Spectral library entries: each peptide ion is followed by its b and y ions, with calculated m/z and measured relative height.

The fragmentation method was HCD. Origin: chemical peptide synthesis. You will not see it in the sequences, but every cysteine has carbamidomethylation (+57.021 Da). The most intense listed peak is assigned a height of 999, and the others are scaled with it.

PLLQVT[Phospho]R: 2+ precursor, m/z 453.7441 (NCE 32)
175.119 120 y1
211.144 999 b2
324.228 170 b3
452.287 70 b4
455.201 10 y3
551.355 20 b5
583.260 20 y4
696.344 220 y5
809.428 100 y6

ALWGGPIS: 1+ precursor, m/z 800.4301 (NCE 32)
185.128 70 b2
219.134 70 y2
316.187 999 y3
371.208 80 b3
373.208 360 y4
428.229 200 b4
430.230 150 y5
485.251 250 b5
582.303 240 b6
616.309 430 y6
695.388 140 b7

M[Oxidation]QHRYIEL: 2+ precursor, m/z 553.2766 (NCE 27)
132.102 80 y1
261.145 80 y2
276.101 90 b2
285.134 20 b4^2+
366.666 230 b5^2+
413.160 50 b3
415.730 80 y6^2+
423.208 440 b6^2+
487.729 999 b7^2+
537.292 20 y4
569.261 70 b4
693.393 120 y5
732.325 70 b5
830.452 330 y6
845.409 250 b6
958.510 20 y7
974.451 50 b7

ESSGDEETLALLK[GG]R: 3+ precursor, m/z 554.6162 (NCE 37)
175.119 210 y1
217.082 60 b2
265.674 10 y3^2+
322.216 40 y4^2+
357.735 10 y5^2+
361.135 20 b4
417.257 320 y2
476.162 40 b5
530.341 679 y3
605.205 40 b6
643.425 729 y4
714.462 999 y5
734.247 30 b7
827.546 260 y6
835.295 30 b8
928.594 150 y7
1057.636 40 y8

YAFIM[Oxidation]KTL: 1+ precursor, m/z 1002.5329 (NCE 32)
235.108 500 b2
361.245 280 y3
382.176 999 b3
495.260 250 b4
508.280 280 y4
621.364 80 y5
642.296 120 b5
768.432 60 y6
770.391 60 b6
871.438 160 b7

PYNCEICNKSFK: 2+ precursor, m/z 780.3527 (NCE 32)
147.113 538 y1
261.123 845 b2
294.181 346 y2
375.166 807 b3
381.213 653 y3
509.308 192 y4
593.273 230 y9^2+
623.351 346 y5
650.295 538 y10^2+
664.240 461 b5
731.826 384 y11^2+
783.382 884 y6
896.466 692 y7
1025.508 653 y8
1185.539 500 y9
1266.524 307 b10
1299.582 999 y10
1462.645 230 y11

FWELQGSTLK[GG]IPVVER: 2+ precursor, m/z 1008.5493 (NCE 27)
175.119 140 y1
304.162 60 y2
334.155 220 b2
403.230 100 y3
463.198 330 b3
502.298 40 y4
576.282 130 b4
599.351 999 y5
704.340 100 b5
712.435 340 y6
720.912 50 y12^2+
761.362 50 b6
777.454 160 y13^2+
841.975 110 y14^2+
954.573 250 y7
1062.526 50 b9
1067.657 160 y8
1168.705 180 y9
1255.737 140 y10
1304.663 130 b10
1312.758 579 y11
1417.747 250 b11
1440.817 310 y12
1553.901 70 y13
1682.944 40 y14